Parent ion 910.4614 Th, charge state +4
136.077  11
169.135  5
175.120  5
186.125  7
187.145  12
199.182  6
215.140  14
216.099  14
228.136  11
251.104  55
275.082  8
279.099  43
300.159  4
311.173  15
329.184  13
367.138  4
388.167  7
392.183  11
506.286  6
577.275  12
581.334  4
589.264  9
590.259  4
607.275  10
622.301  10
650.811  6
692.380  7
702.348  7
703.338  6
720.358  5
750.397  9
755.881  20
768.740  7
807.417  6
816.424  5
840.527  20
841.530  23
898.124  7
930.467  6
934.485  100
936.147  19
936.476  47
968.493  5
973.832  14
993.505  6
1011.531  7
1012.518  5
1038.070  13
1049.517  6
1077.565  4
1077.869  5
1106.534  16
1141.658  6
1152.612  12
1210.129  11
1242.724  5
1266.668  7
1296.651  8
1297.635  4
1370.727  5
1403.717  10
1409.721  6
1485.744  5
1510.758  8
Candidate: DYLNTLLNC[Carbamidomethyl]LDGGDVRPVIPLGHGDPSPFPSFR
Match probability: 70%
Could also be: DYLNTLINC[Carbamidomethyl]LDGGDVRPVIPLGHGDPSPFPSFR 25%
These differ only by I and L, which have the same mass.
Ions assigned for the leading candidate: 175.120: y1, 750.397: y6, 934.485: y8, 1049.517: y9, 1106.534: y10, 622.301: y11++, 650.811: y12++, 1510.758: y14, 755.881: y14++, 1038.070: y19++, 692.380: y19+++, 1152.612: y22++, 768.740: y22+++, 1210.129: y23++, 1266.668: y24++, 898.124: y25+++, 1403.717: y26++, 936.147: y26+++, 973.832: y27+++, 1011.531: y28+++, 279.099: b2, 392.183: b3, 607.275: b5, 720.358: b6, 589.264: b5-H2O, 590.259: b5-NH3, 702.348: b6-H2O, 703.338: b6-NH3, 816.424: b7-NH3, 930.467: b8-NH3, 251.104: a2, 187.145: int(TL-CO), 215.140: int(TL), 216.099: int(NT), 228.136: int(LN), 275.082: int(NC[Carbamidomethyl]), 311.173: int(LNT-H2O), 329.184: int(LNT), 367.138: int(GHGD), 388.167: int(LNC[Carbamidomethyl]), 577.275: int(PLGHGD), 136.077: imm Y, 936.476: y26+++ isotope

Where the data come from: Sampled organism(s): Arabidopsis thaliana. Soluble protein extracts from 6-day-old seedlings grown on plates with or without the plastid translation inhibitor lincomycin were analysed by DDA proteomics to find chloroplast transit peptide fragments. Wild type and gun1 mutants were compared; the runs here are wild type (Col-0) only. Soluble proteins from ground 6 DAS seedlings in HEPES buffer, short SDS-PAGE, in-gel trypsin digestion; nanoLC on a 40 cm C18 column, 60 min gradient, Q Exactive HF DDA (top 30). Conditions of this sample: strain: Col-0; genotype: wild type; material: seedlings (cotyledons); treatment: lincomycin; time: 6 days after sowing; extract: soluble protein fraction. Digestion enzyme: trypsin.